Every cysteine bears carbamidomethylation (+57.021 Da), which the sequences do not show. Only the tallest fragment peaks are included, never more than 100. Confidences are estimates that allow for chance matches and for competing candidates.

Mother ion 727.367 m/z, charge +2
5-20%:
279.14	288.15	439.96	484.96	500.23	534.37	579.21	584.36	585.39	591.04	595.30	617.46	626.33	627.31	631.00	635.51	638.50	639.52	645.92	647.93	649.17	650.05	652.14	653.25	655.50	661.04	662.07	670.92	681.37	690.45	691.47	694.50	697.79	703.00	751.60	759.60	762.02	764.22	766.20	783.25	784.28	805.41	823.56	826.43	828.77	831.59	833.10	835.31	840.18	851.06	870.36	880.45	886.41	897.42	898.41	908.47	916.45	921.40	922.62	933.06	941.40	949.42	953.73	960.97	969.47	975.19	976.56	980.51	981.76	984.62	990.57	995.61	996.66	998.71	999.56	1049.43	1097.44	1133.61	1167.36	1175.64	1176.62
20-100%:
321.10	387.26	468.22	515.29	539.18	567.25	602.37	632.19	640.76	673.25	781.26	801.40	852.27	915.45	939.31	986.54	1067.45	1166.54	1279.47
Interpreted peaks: 288.15 [y2 +LR], 387.26 [y3 +V], 515.29 [y4 +Q], 602.37 [y5 +S], 673.25 [y6 +A], 801.40 [y7 +Q], 915.45 [y8 +N], 986.54 [y9 +A], 1133.61 [y10 +F], 567.25 [y10^2+], 640.76 [y11^2+ +F], 321.10 [b2 +[Acetyl]-MF], 468.22 [b3 +F], 539.18 [b4 +A], 653.25 [b5 +N], 781.26 [b6 +Q], 852.27 [b7 +A], 939.31 [b8 +S], 1067.45 [b9 +Q], 1166.54 [b10 +V], 1279.47 [b11 +L], 897.42 [y8-H2O], 969.47 [y9-NH3], 764.22 [b6-NH3], 835.31 [b7-NH3], 921.40 [b8-H2O], 1049.43 [b9-H2O], 916.45 [y8 iso1], 1167.36 [b10 iso1]
Possible sequences:
#1 [Acetyl]-MFFANQASQVLR [confident, 99%]
Mods: acetylation on the N-terminus
Formula: C65H100N18O18S
Monoisotopic mass: 1452.7184 Da
Share of listed intensity explained: 59%
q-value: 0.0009
Precursor neutral mass: 1452.719 Da
Residues whose order the peaks leave open: none

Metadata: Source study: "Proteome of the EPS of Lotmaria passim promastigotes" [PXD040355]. The protein sample was treated with trypsin for digestion. Mass spectrometer LTQ Orbitrap Velos, fragmentation CID. MS2 resolution: low (0.5 m/z tolerance).